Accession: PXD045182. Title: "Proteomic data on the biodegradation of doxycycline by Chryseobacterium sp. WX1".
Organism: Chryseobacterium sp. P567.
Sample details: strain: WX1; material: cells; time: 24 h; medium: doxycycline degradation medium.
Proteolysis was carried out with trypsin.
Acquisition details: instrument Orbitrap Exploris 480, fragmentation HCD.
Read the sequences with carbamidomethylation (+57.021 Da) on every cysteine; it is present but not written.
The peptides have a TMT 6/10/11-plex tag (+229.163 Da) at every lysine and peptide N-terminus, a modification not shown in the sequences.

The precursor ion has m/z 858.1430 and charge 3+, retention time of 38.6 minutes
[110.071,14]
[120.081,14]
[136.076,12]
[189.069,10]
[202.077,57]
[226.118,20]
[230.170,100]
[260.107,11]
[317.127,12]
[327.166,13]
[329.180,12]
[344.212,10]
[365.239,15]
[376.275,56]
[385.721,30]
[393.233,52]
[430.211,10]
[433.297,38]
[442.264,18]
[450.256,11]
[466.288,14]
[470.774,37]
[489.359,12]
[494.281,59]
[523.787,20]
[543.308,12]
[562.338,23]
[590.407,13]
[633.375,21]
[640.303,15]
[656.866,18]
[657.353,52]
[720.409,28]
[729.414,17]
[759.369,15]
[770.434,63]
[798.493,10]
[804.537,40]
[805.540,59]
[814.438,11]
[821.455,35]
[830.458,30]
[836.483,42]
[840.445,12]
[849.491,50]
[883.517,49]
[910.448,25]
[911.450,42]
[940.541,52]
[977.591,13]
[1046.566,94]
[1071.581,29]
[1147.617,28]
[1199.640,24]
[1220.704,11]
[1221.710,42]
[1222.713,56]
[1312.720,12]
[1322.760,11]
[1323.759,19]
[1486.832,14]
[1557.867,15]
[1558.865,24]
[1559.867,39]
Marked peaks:
376.275	y1 +K
433.297	y2 +G
562.338	y3 +E
633.375	y4 +A
720.409	y5 +S
821.455	y6 +T
1046.566	y8 +PQ
523.787	y8^2+
1147.617	y9 +T
344.212	b1 +N
543.308	b3 +AQ
657.353	b4 +N
770.434	b5 +I
883.517	b6 +I
940.541	b7 +G
1071.581	b8 +M
1199.640	b9 +Q
1312.720	b10 +L
317.127	internal GMQ
327.166	internal TPQ
430.211	internal IGMQ
230.170	tag ion
Potential peptides:
1. NAQNIIGMQLITPQTSAEGK	very strong
Mods: only the fixed ones; Chemical formula: C105[13C]8H192N28[15N]2O35S; Intensity explained: 43%; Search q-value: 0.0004; From protein: Succinate--CoA ligase [ADP-forming] subunit beta (sucC, A0A411DKH7); Residues: 76-95; Cleavage: one end was not made by the enzyme; Order taken from the database: A2-Q3, P13-Q14